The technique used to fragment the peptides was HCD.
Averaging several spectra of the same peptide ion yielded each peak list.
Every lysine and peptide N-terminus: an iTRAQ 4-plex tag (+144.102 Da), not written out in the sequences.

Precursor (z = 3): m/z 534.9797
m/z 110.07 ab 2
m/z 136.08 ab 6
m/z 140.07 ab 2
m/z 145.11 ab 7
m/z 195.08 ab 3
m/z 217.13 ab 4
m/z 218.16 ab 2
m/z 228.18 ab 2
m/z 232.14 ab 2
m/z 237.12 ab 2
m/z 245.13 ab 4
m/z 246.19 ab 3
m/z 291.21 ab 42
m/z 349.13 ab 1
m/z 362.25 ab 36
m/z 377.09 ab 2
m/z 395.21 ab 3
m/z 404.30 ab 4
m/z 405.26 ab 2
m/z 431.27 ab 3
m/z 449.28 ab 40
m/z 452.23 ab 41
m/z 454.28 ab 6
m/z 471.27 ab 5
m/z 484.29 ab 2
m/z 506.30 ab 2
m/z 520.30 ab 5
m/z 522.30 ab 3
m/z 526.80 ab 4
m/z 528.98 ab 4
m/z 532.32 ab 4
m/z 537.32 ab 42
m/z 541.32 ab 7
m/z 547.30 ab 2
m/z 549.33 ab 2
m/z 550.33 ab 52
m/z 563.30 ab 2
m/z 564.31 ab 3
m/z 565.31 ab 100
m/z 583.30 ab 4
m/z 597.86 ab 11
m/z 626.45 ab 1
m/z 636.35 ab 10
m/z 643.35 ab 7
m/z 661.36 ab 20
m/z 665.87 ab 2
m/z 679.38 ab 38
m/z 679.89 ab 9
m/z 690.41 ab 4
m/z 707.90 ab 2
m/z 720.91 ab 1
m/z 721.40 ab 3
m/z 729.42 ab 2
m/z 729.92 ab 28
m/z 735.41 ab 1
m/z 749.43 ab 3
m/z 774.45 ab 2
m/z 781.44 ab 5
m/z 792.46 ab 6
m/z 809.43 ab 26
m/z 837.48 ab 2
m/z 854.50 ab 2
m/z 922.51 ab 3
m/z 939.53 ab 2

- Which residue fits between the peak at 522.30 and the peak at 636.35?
  The peaks are 114.05 apart, matching asparagine (N) with residue mass 114.04.

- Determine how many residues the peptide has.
  Length: 10 residues.

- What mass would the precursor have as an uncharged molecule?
  1601.917 Da. Working: subtract the proton mass 1.00728 from the m/z, then multiply by 3.

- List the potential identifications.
  TYLNLFRPYK [very strong]

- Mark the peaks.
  [(291.21, "y1+"), (597.86, "y8++"), (636.35, "b4+"), (541.32, "y7++"), (145.11, "intact tag"), (454.28, "y2+"), (136.08, "imm(Y)"), (526.80, "b7++"), (528.98, "prec-H2O+++"), (690.41, "y4-NH3+"), (749.43, "b5+"), (522.30, "b3+"), (218.16, "a1+"), (854.50, "y5+"), (484.29, "y6++"), (837.48, "y5-NH3+")]

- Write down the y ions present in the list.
  y1, y2, y5, y6, y7 and y8.

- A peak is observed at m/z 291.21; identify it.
  m/z 291.21 corresponds to y1+, i.e. the last residue (K), charge 1+.

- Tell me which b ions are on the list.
  b3, b4, b5 and b7.